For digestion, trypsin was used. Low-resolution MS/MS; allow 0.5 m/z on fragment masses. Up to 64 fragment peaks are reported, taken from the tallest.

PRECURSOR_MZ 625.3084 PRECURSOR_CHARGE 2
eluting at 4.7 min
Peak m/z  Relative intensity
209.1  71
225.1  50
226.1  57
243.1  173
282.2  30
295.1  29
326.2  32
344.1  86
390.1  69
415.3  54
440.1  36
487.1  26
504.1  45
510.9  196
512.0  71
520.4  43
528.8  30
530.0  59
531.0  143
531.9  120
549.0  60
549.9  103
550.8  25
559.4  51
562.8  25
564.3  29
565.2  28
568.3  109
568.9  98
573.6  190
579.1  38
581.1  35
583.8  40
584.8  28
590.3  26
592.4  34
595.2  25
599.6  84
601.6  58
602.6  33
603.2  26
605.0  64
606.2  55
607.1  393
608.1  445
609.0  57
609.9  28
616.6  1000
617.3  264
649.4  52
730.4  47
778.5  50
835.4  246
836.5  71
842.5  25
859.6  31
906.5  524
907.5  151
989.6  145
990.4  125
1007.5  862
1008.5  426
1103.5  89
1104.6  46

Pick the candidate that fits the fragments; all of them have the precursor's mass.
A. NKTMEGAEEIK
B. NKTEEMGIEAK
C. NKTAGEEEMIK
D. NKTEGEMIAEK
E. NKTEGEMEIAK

NKTAGEEEMIK, candidate C.

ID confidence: 99%
Marked peaks:
520.4 y4
649.4 y5
778.5 y6
835.4 y7
906.5 y8
1007.5 y9
568.3 y10^2+
243.1 b2
344.1 b3
415.3 b4
730.4 b7
1103.5 b10
225.1 b2-H2O
226.1 b2-NH3
326.2 b3-H2O
842.5 b8-NH3
616.6 parent-H2O^2+
836.5 y7 13C
907.5 y8 13C
1008.5 y9 13C
1104.6 b10 13C